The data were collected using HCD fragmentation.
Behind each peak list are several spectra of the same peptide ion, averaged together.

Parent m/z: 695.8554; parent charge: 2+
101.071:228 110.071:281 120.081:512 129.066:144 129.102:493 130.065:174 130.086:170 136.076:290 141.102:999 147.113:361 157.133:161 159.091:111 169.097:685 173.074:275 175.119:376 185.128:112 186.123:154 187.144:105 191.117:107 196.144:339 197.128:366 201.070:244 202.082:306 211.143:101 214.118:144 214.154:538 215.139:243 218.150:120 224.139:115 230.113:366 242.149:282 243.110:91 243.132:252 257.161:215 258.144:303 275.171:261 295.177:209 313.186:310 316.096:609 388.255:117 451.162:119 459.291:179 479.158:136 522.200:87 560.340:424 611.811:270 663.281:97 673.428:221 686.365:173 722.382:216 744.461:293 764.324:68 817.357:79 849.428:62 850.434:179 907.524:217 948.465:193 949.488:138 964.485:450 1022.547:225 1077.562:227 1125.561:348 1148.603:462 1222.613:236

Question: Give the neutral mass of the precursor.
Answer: 1389.696 Da, from (m/z − 1.00728) × 2.

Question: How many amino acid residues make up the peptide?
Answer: Its length is 13 residues.

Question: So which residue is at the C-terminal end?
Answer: Lysine (K)

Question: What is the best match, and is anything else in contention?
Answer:
- PAPCDYAITAIQK [0.99]

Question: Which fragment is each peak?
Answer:
- 101.071: imm. Q
- 129.102: y1-H2O
- 130.086: y1-NH3
- 136.076: imm. Y
- 141.102: a2
- 147.113: y1
- 169.097: b2
- 257.161: y2-H2O
- 258.144: y2-NH3
- 275.171: y2
- 313.186: int. AIQ
- 316.096: int. PCD
- 388.255: y3
- 459.291: y4
- 479.158: int. PCDY
- 560.340: y5
- 611.811: y11²⁺
- 663.281: int. PCDYAI
- 673.428: y6
- 744.461: y7
- 907.524: y8
- 1022.547: y9
- 1125.561: y10
- 1222.613: y11

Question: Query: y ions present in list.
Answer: y1, y2, y3, y4, y5, y6, y7, y8, y9, y10 and y11.

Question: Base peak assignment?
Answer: The ion a2 gives the peak at m/z 141.102; it corresponds to the first 2 residues (PA), charge 1+, minus CO.